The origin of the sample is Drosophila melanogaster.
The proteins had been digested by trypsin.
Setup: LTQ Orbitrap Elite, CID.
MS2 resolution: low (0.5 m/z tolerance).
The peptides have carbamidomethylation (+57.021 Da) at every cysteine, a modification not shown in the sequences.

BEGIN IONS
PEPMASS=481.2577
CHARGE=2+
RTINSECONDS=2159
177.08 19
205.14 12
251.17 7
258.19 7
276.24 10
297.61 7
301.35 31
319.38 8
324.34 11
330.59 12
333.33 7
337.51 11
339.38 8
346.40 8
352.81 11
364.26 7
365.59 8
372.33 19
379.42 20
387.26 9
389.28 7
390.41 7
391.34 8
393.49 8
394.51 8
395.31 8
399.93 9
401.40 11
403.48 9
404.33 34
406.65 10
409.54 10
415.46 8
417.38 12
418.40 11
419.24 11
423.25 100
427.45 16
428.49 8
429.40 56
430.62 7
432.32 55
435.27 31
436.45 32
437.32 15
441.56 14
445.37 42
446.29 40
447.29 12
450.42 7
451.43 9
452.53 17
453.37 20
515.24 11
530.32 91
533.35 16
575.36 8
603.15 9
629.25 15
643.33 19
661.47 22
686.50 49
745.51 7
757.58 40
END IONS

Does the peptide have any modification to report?
No, none to report.

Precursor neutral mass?
With 1.00728 as the proton mass, (m/z − 1.00728) × 2 = 960.501 Da.

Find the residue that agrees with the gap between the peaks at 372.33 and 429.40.
It works out to 57.07, which fits glycine (G) (residue mass 57.02).

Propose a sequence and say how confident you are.
GFAGVTGAPGK
Confidence: 0.99

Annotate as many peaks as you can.
y6 = 530.32, y5 = 429.40, b5 = 432.32, y8 = 686.50, y9 = 757.58, y3 = 301.35, b8 = 661.47, y9²⁺ = 379.42, b8-H2O = 643.33, y4 = 372.33, b6 = 533.35, b2 = 205.14, b3 = 276.24, b4 = 333.33, b3-H2O = 258.19